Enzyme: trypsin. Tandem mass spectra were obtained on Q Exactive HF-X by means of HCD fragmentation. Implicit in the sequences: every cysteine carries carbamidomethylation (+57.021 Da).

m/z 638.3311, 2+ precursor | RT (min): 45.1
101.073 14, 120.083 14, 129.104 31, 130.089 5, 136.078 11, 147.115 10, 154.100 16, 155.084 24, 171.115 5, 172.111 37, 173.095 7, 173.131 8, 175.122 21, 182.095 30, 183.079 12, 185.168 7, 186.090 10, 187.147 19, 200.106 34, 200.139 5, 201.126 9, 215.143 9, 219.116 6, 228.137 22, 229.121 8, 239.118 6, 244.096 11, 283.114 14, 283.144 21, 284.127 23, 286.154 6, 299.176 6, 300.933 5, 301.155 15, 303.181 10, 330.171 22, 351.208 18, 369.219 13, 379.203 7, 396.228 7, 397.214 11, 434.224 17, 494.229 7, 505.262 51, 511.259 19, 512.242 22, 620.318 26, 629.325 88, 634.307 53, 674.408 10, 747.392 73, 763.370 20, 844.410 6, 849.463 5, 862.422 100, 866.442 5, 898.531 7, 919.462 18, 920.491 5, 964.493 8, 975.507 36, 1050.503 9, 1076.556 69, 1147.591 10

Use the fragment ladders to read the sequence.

The precursor ion at m/z 638.3311 carries charge 2+, so its neutral mass is 1274.648 Da.

y ions: C-terminus first, starting mass water plus a proton (19.018):
y1 175.122: +156.104 = R
y2 303.181: +128.059 = Q
y3 434.224: +131.043 = M
y4 505.262: +71.038 = A
y5 634.307: +129.045 = E
y6 747.392: +113.085 = L/I
y7 862.422: +115.030 = D
y8 975.507: +113.085 = L/I
y9 1076.556: +101.049 = T
y10 1147.591: +71.035 = A
Remaining mass between the last y ion and MH+: 128.06 = Q

b series | from N-terminus | start H+ (1.007):
b2 200.106: +199.099 = tentatively A + Q, order unknown
b3 301.155: +101.049 = T

Spectrum assigned to QATLDLEAMQR (calc. 1274.629 Da). Telling L from I takes more than these masses.

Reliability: 0.99
Ions assigned: 175.122 y1; 303.181 y2; 434.224 y3; 505.262 y4; 634.307 y5; 747.392 y6; 862.422 y7; 975.507 y8; 1076.556 y9; 1147.591 y10; 200.106 b2; 301.155 b3; 286.154 y2-NH3; 844.410 y7-H2O; 182.095 b2-H2O; 183.079 b2-NH3; 283.144 b3-H2O; 284.127 b3-NH3; 396.228 b4-H2O; 397.214 b4-NH3; 511.259 b5-H2O; 512.242 b5-NH3; 101.073 a1; 172.111 a2; 629.325 precursor-H2O^2+; 155.084 int AT-H2O; 173.095 int AT; 187.147 int TL-CO; 201.126 int LD-CO; 215.143 int TL; 229.121 int LD; 330.171 int TLD